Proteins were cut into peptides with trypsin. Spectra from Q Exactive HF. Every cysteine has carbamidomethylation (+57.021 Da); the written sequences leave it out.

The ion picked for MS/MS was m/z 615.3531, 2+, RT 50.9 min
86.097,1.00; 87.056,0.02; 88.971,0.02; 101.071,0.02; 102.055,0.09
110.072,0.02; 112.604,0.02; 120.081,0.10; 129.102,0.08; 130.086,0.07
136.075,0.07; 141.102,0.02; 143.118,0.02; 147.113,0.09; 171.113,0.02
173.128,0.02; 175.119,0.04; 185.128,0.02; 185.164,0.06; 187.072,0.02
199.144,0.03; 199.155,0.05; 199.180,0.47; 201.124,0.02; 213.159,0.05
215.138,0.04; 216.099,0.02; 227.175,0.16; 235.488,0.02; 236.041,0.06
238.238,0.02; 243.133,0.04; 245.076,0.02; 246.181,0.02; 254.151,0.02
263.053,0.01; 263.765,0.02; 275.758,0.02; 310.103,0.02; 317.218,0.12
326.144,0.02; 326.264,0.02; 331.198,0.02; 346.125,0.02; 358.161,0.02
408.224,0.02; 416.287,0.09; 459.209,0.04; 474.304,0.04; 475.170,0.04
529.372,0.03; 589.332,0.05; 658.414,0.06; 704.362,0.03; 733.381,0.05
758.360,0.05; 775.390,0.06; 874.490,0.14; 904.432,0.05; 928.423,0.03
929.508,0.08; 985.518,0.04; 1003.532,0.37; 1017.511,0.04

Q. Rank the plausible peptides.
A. LLETDEIVAVK
Assignment confidence: 99%

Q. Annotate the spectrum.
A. 86.097 -> imm(L/I), 199.180 -> a_2, 1003.532 -> y_9, 227.175 -> b_2, 874.490 -> y_8, 317.218 -> y_3, 102.055 -> imm(E), 147.113 -> y_1, 416.287 -> y_4, 129.102 -> y_1-H2O, 130.086 -> y_1-NH3, 185.164 -> int IV-CO, 658.414 -> y_6, 213.159 -> int IV, 475.170 -> int ETDE, 243.133 -> int LE, 459.209 -> int LETD, 985.518 -> y_9-H2O, 215.138 -> int LE-CO, 529.372 -> y_5, 358.161 -> int DEI, 143.118 -> int VA-CO, 246.181 -> y_2, 346.125 -> int ETD, 171.113 -> int VA, 245.076 -> int DE

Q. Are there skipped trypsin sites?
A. The peptide contains none.

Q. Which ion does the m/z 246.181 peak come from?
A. The ion at m/z 246.181 is y_2, corresponding to the last 2 residues (VK), charge 1+.